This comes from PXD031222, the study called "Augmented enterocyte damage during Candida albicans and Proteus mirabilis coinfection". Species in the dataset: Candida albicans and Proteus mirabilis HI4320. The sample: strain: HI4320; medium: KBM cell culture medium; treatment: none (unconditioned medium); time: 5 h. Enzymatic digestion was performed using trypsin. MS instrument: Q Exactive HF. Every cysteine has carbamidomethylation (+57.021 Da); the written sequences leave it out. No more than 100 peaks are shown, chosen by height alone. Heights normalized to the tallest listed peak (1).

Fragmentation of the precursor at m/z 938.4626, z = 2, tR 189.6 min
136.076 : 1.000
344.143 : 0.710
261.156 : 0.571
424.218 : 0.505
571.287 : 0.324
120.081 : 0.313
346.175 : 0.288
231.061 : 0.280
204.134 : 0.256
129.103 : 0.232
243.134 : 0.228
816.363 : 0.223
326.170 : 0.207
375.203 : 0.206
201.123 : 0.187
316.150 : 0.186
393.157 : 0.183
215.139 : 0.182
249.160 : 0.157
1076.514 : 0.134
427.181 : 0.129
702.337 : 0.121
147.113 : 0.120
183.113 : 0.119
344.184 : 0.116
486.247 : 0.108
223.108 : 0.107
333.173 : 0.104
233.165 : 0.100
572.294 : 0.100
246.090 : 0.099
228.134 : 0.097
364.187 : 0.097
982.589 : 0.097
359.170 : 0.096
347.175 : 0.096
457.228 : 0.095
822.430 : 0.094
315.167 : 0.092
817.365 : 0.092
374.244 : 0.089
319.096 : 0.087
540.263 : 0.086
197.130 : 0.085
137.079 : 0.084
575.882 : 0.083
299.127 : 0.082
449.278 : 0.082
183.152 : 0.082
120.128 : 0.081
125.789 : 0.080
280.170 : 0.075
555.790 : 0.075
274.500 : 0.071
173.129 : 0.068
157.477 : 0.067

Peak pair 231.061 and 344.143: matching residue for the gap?
Gap: 113.082 | Match: leucine or isoleucine (L/I) | Residue mass: 113.084

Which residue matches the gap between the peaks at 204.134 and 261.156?
That is a gap of 57.022, so it matches glycine (G) (residue mass 57.021).

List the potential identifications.
DDILETLFLNMFYGGK
Match probability: 0.99

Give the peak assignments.
F immonium 120.081; y1-H2O 129.103; Y immonium 136.076; Y immonium isotope 137.079; y1 147.113; int. TL-H2O 197.130; y2 204.134; int. TL 215.139; int. LN 228.134; b2 231.061; int. LE 243.134; int. NM 246.090; y3 261.156; a3 316.150; int. LET-H2O 326.170; b3 344.143; int. LET 344.184; int. LFL 374.244; int. FLN 375.203; int. NMF 393.157; y4 424.218; b4 457.228; y5 571.287; y5 isotope 572.294; y6 702.337; y7 816.363; y7 isotope 817.365; y9 1076.514

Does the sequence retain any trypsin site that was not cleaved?
None.